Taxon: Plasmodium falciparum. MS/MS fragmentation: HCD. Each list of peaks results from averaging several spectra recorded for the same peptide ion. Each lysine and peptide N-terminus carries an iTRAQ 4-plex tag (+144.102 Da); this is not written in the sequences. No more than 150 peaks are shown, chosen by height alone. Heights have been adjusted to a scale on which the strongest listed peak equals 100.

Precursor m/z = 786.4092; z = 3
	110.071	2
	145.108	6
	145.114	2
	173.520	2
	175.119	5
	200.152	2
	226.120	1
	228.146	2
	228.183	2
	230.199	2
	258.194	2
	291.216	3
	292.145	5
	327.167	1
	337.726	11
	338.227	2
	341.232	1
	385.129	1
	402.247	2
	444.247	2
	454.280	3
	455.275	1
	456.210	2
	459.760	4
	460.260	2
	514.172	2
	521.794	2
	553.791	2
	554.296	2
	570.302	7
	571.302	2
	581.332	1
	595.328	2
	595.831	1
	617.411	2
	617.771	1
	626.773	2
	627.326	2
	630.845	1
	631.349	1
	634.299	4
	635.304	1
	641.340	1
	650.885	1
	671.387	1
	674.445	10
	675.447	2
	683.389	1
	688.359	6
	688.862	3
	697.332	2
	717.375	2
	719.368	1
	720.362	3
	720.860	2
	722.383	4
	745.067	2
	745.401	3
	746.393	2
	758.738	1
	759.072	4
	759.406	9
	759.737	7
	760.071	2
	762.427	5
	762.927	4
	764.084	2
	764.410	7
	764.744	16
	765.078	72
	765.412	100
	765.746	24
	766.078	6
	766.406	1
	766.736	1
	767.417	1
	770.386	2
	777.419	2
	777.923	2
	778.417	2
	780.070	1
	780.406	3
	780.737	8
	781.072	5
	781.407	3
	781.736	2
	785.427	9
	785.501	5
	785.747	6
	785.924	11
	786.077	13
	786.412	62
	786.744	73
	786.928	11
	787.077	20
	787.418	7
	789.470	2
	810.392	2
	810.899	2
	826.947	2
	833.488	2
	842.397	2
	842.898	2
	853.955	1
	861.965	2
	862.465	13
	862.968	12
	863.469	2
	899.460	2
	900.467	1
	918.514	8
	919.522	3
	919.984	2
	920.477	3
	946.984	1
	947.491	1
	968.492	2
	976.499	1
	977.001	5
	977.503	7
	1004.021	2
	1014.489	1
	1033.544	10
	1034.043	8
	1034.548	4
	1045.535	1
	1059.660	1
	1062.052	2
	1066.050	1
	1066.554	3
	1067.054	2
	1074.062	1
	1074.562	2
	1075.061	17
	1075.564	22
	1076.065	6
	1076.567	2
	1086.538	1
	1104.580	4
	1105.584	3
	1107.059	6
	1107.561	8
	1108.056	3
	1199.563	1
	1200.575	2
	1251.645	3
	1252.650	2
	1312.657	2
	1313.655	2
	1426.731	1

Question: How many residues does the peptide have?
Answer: Its length is 16 residues.

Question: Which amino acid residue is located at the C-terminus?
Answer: That is arginine (R).

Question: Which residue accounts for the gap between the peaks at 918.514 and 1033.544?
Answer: The match is aspartate (D): gap 115.030, residue mass 115.027.

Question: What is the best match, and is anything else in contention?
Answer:
* M(+15.99)INDAEKFADEDKNLR [99%]

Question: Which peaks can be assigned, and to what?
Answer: cleaved tag = 145.108 | y1 = 175.119 | b1 = 292.145 | y4^2+ = 337.726 | y4^2+ iso1 = 338.227 | b2-CH4SO = 341.232 | y3 = 402.247 | b3-CH4SO = 455.275 | y6^2+ = 459.760 | y6^2+ iso1 = 460.260 | b7^2+ = 553.791 | b7^2+ iso1 = 554.296 | b4-CH4SO = 570.302 | b4-CH4SO iso1 = 571.302 | b8^2+ = 627.326 | b4 = 634.299 | b4 iso1 = 635.304 | b5-CH4SO = 641.340 | y4 = 674.445 | y4 iso1 = 675.447 | b10^2+ = 720.362 | b10^2+ iso1 = 720.860 | y10^2+ = 762.427 | y10^2+ iso1 = 762.927 | p-CH4SO^3+ = 765.078 | p-CH4SO^3+ iso1 = 765.412 | p-CH4SO^3+ iso2 = 765.746 | p-CH4SO^3+ iso3 = 766.078 | b6-CH4SO = 770.386 | p-H2O^3+ = 780.406 | p-NH3^3+ = 780.737 | p-NH3^3+ iso1 = 781.072 | p-NH3^3+ iso2 = 781.407 | p-NH3^3+ iso3 = 781.736 | p^3+ = 786.412 | p^3+ iso1 = 786.744 | p^3+ iso2 = 787.077 | p^3+ iso3 = 787.418 | y5 = 789.470 | y11^2+ = 826.947 | b12^2+ = 842.397 | b12^2+ iso1 = 842.898 | y12-NH3^2+ = 853.955 | y12^2+ = 862.465 | y12^2+ iso1 = 862.968 | y12^2+ iso2 = 863.469 | y6 = 918.514 | y6 iso1 = 919.522 | y13^2+ = 919.984 | y13^2+ iso1 = 920.477 | y14-NH3^2+ = 968.492 | y14^2+ = 977.001 | y14^2+ iso1 = 977.503 | y7 = 1033.544 | y7 iso1 = 1034.548 | y8 = 1104.580 | y8 iso1 = 1105.584 | y9 = 1251.645 | y9 iso1 = 1252.650

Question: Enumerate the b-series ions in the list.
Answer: b1, b4, b7, b8, b10 and b12.

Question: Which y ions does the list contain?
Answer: y1, y3, y4, y5, y6, y7, y8, y9, y10, y11, y12, y13 and y14.